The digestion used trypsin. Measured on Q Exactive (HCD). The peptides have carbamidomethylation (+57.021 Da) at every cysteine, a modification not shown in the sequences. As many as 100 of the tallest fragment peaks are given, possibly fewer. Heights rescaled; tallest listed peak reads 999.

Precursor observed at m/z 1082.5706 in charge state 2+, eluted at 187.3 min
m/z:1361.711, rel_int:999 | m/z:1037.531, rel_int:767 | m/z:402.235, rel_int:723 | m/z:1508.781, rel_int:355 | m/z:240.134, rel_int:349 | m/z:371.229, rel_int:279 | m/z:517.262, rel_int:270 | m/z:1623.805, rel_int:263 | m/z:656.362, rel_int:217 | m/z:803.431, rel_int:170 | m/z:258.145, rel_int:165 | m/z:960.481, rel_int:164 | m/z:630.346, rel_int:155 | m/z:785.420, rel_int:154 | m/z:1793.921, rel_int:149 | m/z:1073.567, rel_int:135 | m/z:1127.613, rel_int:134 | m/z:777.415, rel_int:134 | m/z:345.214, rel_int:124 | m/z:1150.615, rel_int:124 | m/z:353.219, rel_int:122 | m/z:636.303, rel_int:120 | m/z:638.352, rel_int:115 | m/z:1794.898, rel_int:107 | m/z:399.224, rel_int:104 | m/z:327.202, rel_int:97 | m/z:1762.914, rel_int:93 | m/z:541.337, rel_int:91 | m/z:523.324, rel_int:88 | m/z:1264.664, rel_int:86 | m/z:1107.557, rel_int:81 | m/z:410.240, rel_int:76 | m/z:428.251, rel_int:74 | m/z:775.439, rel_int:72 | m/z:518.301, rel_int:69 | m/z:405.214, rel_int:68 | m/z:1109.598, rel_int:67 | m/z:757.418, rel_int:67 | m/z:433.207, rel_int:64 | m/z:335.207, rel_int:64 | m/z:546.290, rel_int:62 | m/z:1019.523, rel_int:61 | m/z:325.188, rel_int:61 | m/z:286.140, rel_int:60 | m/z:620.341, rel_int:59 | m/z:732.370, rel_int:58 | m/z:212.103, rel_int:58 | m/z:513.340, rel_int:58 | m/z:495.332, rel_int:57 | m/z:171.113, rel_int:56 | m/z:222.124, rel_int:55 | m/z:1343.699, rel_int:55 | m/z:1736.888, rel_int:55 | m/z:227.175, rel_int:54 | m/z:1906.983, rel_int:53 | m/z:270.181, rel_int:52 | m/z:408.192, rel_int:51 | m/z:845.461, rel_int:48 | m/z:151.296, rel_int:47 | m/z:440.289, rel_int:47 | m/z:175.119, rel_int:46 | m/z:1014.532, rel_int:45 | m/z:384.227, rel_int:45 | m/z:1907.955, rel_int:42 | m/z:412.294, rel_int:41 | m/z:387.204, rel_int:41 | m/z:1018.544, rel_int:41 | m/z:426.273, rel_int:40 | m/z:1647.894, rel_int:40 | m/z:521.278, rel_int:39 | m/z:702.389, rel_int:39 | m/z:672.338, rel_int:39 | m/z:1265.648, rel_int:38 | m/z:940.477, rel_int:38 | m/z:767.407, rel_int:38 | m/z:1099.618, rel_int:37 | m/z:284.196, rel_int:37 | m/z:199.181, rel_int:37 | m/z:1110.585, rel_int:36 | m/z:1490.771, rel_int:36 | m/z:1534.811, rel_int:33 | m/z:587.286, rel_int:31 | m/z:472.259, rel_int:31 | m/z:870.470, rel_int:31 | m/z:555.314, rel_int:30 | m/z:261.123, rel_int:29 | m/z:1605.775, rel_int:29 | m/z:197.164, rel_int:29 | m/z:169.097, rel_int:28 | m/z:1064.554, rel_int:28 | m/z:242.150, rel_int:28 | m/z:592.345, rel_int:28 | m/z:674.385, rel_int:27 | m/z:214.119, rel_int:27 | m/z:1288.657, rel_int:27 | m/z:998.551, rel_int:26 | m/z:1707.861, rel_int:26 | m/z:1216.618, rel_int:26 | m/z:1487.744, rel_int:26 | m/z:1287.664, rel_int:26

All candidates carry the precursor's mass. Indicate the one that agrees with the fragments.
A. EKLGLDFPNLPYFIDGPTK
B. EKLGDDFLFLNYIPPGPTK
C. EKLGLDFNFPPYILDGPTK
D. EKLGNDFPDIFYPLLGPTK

The answer is EKLGLDFPNLPYFIDGPTK, option A. b and y ions with a match: 25 for A, 10 for B, 20 for C and 10 for D.

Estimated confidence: 0.99
Explained peaks: internal-LG (171.113); internal-PN (212.103); b2-18 (240.134); b2 (258.145); internal-PY (261.123); internal-LGL (284.196); internal-GLD (286.140); internal-PNL (325.188); y3-18 (327.202); y3 (345.214); b3-18 (353.219); b3 (371.229); y4-18 (384.227); internal-LGLD (399.224); y4 (402.235); internal-PYF (408.192); b4-18 (410.240); internal-KLGL (412.294); b4 (428.251); internal-GLDF (433.207); internal-FPNL (472.259); a5 (513.340); y5 (517.262); internal-LPYF (521.278); b5-18 (523.324); b5 (541.337); y6 (630.346); internal-PYFID (636.303); b6-18 (638.352); b6 (656.362); internal-PNLPYF (732.370); a7 (775.439); y7 (777.415); b7-18 (785.420); b7 (803.431); y8 (940.477); b9 (1014.532); y9-18 (1019.523); y9 (1037.531); precursor-18^2+ (1073.567); a10 (1099.618); b10-18 (1109.598); b10-17 (1110.585); b10 (1127.613); y10 (1150.615); y11 (1264.664); y12-18 (1343.699); y12 (1361.711); y13-18 (1490.771); y13 (1508.781); y14 (1623.805); b14 (1647.894); y15 (1736.888); b15 (1762.914); y16 (1793.921); y17 (1906.983)